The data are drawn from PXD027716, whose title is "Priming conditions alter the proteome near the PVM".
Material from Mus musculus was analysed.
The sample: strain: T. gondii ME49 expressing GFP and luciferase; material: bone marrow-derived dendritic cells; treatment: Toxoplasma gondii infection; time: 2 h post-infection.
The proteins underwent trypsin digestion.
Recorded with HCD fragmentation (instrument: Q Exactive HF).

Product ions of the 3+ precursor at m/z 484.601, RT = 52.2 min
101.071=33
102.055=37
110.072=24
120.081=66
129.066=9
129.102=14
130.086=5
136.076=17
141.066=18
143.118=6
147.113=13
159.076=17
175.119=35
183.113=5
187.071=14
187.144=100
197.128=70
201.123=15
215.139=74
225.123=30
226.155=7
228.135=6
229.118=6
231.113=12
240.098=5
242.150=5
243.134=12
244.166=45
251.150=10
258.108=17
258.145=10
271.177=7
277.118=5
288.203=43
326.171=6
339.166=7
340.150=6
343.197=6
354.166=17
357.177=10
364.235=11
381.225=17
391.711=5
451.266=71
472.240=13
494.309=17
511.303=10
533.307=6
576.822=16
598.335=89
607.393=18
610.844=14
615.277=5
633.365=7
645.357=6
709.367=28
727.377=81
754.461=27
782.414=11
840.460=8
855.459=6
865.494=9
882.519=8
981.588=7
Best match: GELSGLLHQLQEK (90%)
Modifications: none
Calculated monoisotopic mass: 1450.7780 Da
Cleavages seen: 6 of 12
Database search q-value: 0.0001
From protein: Kinectin (Ktn1, Q61595)
Taxon: Mus musculus
Observed mass: 1450.781 Da
Ion assignments:
101.071=33 [imm(Q)]
102.055=37 [imm(E)]
110.072=24 [imm(H)]
120.081=66 [unassigned]
129.066=9 [unassigned]
129.102=14 [y1-H2O+]
130.086=5 [y1-NH3+]
136.076=17 [unassigned]
141.066=18 [unassigned]
143.118=6 [unassigned]
147.113=13 [y1+]
159.076=17 [a2+]
175.119=35 [unassigned]
183.113=5 [unassigned]
187.071=14 [b2+]
187.144=100 [unassigned]
197.128=70 [unassigned]
201.123=15 [unassigned]
215.139=74 [unassigned]
225.123=30 [unassigned]
226.155=7 [unassigned]
228.135=6 [unassigned]
229.118=6 [unassigned]
231.113=12 [unassigned]
240.098=5 [unassigned]
242.150=5 [unassigned]
243.134=12 [unassigned]
244.166=45 [unassigned]
251.150=10 [unassigned]
258.108=17 [unassigned]
258.145=10 [y2-H2O+]
271.177=7 [unassigned]
277.118=5 [unassigned]
288.203=43 [unassigned]
326.171=6 [unassigned]
339.166=7 [unassigned]
340.150=6 [unassigned]
343.197=6 [unassigned]
354.166=17 [unassigned]
357.177=10 [unassigned]
364.235=11 [unassigned]
381.225=17 [unassigned]
391.711=5 [y6++]
451.266=71 [unassigned]
472.240=13 [unassigned]
494.309=17 [unassigned]
511.303=10 [unassigned]
533.307=6 [y9++]
576.822=16 [y10++]
598.335=89 [unassigned]
607.393=18 [unassigned]
610.844=14 [unassigned]
615.277=5 [unassigned]
633.365=7 [y11++]
645.357=6 [y5+]
709.367=28 [unassigned]
727.377=81 [unassigned]
754.461=27 [unassigned]
782.414=11 [y6+]
840.460=8 [unassigned]
855.459=6 [unassigned]
865.494=9 [unassigned]
882.519=8 [unassigned]
981.588=7 [unassigned]
Another precursor seems to contribute: TLQEVQFLLHPK, charge 3, m/z 484.95; its peaks: 215.139 -> b2+ | 244.166 -> y2+ | 343.197 -> b3+ | 381.225 -> y3+ | 472.240 -> b4+ | 494.309 -> y4+ | 607.393 -> y5+ | 754.461 -> y6+ | 882.519 -> y7+ | 981.588 -> y8+